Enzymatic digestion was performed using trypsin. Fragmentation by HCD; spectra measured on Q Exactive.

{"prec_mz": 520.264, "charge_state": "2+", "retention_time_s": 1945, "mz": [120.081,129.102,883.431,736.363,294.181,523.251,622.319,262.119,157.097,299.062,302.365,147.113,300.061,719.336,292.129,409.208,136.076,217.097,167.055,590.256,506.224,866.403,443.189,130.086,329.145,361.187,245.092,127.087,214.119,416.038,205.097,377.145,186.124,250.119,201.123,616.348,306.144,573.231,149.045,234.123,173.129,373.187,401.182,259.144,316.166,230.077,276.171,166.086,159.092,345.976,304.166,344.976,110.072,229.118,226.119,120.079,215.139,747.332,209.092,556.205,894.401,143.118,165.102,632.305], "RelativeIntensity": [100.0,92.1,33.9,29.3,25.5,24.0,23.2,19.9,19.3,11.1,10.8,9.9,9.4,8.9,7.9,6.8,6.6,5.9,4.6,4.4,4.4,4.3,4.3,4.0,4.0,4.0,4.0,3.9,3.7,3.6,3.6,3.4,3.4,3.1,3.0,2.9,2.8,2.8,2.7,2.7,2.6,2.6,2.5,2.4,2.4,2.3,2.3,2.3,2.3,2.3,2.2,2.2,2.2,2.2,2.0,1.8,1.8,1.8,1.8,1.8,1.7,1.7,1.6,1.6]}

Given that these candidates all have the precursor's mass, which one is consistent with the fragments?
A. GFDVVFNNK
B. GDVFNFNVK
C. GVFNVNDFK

Chosen: C (GVFNVNDFK). Tally of matched b and y ions: 2 for A, 1 for B and 9 for C.

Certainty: near certain
Fragment matches:
- 120.08: immonium F
- 129.10: a2
- 883.43: y7
- 736.36: y6
- 294.18: y2
- 523.25: y4
- 622.32: y5
- 262.12: internal FN
- 157.10: b2
- 147.11: y1
- 719.34: y6-17
- 409.21: y3
- 506.22: y4-17
- 866.40: y7-17
- 443.19: internal NVND
- 130.09: y1-17
- 329.15: internal VND
- 361.19: internal VFN
- 214.12: internal NV
- 377.15: internal NDF
- 186.12: internal NV-28
- 234.12: internal FN-28
- 401.18: b4-17
- 230.08: internal ND
- 276.17: a3
- 304.17: b3